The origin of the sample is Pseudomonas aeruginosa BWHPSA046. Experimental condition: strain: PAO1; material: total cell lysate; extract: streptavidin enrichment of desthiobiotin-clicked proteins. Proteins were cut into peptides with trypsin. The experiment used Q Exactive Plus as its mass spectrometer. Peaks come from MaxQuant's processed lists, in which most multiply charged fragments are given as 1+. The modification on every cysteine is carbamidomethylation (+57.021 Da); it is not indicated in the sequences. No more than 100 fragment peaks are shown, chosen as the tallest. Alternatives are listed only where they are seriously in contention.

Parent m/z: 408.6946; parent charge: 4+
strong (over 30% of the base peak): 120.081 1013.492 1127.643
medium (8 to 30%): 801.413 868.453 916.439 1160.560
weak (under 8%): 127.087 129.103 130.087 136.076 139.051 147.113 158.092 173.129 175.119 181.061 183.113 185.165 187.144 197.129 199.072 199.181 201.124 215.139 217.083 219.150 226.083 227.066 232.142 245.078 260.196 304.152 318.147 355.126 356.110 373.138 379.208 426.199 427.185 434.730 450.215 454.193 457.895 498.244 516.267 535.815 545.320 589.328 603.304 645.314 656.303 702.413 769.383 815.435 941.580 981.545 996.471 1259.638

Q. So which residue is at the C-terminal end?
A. Arginine (R)

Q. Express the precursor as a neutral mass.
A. Evaluating 4 × (m/z − 1.00728) gives 1630.749 Da.

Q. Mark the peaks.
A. 175.119 [y1]; 232.142 [y2]; 379.208 [y3]; 516.267 [y4]; 645.314 [y5]; 801.413 [y6]; 916.439 [y7]; 1013.492 [y8]; 1160.560 [y9]; 1259.638 [y10]; 373.138 [b3]; 158.092 [y1-NH3]; 450.215 [y7-NH3++]; 996.471 [y8-NH3]; 498.244 [y8-H2O++]; 226.083 [b2-H2O]; 227.066 [b2-NH3]; 355.126 [b3-H2O]; 356.110 [b3-NH3]; 454.193 [b4-H2O]; 217.083 [internal DE-CO]; 245.078 [internal DE]; 120.081 [Imm-F]

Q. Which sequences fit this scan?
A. QDEVFPDREHFGR (very high)

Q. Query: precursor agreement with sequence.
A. Theoretical m/z = 408.6945, thus error = +0.3 ppm.

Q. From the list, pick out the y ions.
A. y1, y2, y3, y4, y5, y6, y7, y8, y9 and y10.